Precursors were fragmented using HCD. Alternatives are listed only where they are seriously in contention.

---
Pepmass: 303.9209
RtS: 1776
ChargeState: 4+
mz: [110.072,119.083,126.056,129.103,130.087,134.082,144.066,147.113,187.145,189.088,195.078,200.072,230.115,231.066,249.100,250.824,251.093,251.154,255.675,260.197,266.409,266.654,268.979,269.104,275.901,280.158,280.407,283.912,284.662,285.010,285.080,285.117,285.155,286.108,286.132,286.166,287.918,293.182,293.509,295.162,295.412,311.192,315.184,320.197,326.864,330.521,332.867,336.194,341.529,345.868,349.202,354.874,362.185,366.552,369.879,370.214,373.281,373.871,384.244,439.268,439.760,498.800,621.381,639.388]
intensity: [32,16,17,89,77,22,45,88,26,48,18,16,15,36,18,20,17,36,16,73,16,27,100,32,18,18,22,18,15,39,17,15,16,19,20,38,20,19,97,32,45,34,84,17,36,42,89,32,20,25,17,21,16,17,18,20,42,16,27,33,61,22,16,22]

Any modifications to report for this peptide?
None.

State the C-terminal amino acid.
Lysine, K.

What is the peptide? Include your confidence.
1. DTTQKEHLLK [0.99]

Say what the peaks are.
y1 147.113
y2 260.197
y3 373.281
y3(2+) 187.145
y4(2+) 255.675
y5 639.388
y5(2+) 320.197
y6(2+) 384.244
y8(2+) 498.800
y8(3+) 332.867
y9(3+) 366.552
y1-H2O 129.103
y1-NH3 130.087
y5-H2O 621.381
y5-H2O(2+) 311.192
y7-H2O(2+) 439.268
y7-NH3(2+) 439.760
a2 189.088
immonium H 110.072

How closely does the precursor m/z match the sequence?
From the calculated m/z, 303.9200, an error of +2.9 ppm follows.

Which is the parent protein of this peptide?
WD repeat-containing protein 1 (WDR1, O75083), residues 86 to 95.

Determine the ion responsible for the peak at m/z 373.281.
mz=373.281; ion=y3; description=the last 3 residues (LLK), charge 1+